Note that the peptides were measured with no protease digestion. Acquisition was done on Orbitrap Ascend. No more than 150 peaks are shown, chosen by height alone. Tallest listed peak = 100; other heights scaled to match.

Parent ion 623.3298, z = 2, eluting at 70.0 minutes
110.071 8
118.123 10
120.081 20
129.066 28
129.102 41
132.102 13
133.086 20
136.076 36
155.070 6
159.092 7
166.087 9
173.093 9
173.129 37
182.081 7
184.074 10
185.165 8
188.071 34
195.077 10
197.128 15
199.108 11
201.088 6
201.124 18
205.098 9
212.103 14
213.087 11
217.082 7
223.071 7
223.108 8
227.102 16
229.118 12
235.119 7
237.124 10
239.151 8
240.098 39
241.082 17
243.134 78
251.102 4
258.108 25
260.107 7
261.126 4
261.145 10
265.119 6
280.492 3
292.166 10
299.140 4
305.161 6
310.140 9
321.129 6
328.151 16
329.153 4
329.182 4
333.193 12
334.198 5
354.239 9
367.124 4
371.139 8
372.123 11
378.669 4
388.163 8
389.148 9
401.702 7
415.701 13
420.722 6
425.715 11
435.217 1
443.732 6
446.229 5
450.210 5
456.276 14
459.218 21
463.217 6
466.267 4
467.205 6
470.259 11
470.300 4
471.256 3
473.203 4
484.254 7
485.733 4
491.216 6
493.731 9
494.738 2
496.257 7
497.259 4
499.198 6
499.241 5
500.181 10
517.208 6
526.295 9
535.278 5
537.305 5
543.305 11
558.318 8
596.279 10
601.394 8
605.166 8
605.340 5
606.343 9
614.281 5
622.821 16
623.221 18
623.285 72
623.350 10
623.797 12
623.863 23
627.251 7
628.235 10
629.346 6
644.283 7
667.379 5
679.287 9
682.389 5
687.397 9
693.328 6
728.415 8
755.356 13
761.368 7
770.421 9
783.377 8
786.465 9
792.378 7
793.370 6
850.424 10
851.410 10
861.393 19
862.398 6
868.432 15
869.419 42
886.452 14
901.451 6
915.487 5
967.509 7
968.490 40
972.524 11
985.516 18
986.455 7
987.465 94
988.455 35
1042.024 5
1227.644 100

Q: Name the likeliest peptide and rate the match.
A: QEMQQKLVEL, probability 99%

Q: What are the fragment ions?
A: y1 132.102 | b2-18 240.098 | b2-17 241.082 | y2-18 243.134 | b2 258.108 | y2 261.145 | b3-18 371.139 | b3-17 372.123 | b6-17^2 378.669 | int(MQQ) 388.163 | b3 389.148 | b7-17^2 435.217 | b7^2 443.732 | int(KLVE) 470.300 | b8-18^2 484.254 | b4-18 499.198 | b4-17 500.181 | b4 517.208 | y5 601.394 | b5-18 627.251 | b5-17 628.235 | b6-18 755.356 | b7-18 868.432 | b7-17 869.419 | b7 886.452 | b8-18 967.509 | b8-17 968.490 | b8 985.516

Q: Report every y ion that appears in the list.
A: y1, y2 and y5.